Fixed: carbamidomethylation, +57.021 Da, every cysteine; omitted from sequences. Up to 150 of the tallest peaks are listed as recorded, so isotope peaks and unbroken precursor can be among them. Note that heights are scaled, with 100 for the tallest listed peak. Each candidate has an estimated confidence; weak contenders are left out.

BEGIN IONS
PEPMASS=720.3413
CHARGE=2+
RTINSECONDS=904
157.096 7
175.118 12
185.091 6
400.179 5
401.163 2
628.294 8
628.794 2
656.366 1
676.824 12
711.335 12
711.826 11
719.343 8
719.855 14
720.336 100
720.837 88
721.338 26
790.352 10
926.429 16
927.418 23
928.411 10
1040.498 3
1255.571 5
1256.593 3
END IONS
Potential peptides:
#1 SPSQLHEEQ(deam)VER | 0.90
Calculated monoisotopic mass: 1438.6688 Da
Explained intensity: 86%
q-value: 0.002
Marked peaks:
175.118 → y1
790.352 → y6
927.418 → y7
1040.498 → y8
1255.571 → y10
628.294 → y10++
676.824 → y11++
185.091 → b2
400.179 → b4
157.096 → a2
711.335 → prec-H2O++
711.826 → prec-NH3++
720.336 → prec++
628.794 → y10++ isotope
720.837 → prec++ isotope
721.338 → prec++ 2nd isotope

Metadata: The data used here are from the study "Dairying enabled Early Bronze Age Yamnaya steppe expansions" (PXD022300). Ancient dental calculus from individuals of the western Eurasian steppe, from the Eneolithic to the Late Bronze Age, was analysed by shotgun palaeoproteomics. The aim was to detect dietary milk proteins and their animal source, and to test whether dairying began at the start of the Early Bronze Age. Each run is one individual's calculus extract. Sample details: organism: Homo sapiens; material: dental calculus (ancient). Proteins were proteolysed with trypsin. The instrument was Q Exactive HF.